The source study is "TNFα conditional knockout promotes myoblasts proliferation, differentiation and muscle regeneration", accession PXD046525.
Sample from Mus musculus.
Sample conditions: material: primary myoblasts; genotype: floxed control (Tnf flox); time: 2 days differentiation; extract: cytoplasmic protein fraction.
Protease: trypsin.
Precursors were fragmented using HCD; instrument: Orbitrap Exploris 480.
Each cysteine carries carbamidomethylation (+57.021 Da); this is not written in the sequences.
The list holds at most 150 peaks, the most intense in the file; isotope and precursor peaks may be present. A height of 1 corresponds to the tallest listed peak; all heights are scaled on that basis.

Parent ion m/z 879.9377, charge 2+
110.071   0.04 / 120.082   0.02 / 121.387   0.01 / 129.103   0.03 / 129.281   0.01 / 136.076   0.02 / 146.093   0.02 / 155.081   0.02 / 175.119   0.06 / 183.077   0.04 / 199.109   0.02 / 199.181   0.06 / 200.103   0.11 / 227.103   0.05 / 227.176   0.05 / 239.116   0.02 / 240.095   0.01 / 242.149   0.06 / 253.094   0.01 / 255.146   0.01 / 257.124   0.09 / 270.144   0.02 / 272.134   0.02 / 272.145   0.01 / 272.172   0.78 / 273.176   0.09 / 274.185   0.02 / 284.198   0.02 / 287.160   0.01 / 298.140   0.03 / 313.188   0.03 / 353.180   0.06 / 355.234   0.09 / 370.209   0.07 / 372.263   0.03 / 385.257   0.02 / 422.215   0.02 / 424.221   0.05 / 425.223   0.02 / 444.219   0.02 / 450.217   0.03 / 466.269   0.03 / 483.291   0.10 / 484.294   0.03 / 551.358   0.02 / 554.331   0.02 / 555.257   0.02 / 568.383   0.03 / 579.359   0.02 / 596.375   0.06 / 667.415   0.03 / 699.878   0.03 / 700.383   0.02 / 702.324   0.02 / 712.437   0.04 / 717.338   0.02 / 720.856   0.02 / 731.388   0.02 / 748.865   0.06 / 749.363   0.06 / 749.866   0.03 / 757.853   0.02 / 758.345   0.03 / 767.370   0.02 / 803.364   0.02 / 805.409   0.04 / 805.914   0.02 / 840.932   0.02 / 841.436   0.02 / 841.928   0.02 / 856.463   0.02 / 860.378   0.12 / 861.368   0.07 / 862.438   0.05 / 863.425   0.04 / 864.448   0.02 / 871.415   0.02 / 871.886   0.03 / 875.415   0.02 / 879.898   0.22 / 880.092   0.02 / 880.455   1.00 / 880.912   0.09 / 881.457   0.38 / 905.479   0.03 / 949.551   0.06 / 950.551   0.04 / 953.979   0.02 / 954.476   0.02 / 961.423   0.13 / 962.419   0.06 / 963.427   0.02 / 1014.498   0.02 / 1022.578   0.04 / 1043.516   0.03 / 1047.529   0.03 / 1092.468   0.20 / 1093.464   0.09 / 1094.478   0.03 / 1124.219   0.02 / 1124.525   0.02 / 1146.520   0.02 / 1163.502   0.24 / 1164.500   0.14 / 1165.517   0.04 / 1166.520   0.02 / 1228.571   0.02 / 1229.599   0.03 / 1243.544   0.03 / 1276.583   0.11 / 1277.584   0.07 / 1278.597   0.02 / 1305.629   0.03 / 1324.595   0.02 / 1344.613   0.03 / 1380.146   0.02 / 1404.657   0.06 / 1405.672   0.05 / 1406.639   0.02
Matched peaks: 175.119 y1 | 272.172 y2 | 444.219 y4 | 803.364 y7 | 860.378 y8 | 961.423 y9 | 1092.468 y10 | 1163.502 y11 | 1276.583 y12 | 1404.657 y13 | 227.176 b2 | 355.234 b3 | 483.291 b4 | 596.375 b5 | 667.415 b6 | 255.146 y2-NH3 | 555.257 y5-H2O | 757.853 y14-H2O++ | 758.345 y14-NH3++ | 466.269 b4-NH3 | 199.181 a2 | 568.383 a5 | 871.415 parent-NH3++ | 242.149 LQ internal | 257.124 QQ internal | 313.188 QLA internal | 370.209 LQQ internal | 273.176 y2 iso1 | 484.294 b4 iso1 | 962.419 y9 iso1 | 963.427 y9 iso2 | 1093.464 y10 iso1 | 1164.500 y11 iso1 | 1277.584 y12 iso1 | 1278.597 y12 iso2 | 1405.672 y13 iso1
Hits:
#1 LLQQLAMTGTEEGDPR (confidence 0.99)
Formula: C73H123N21O27S
Bond coverage: 11 of 15
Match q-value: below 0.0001
Protein's organism: Mus musculus
Precursor neutral mass: 1757.861 Da
Residues the ladder does not order: T10-E12, G13-D14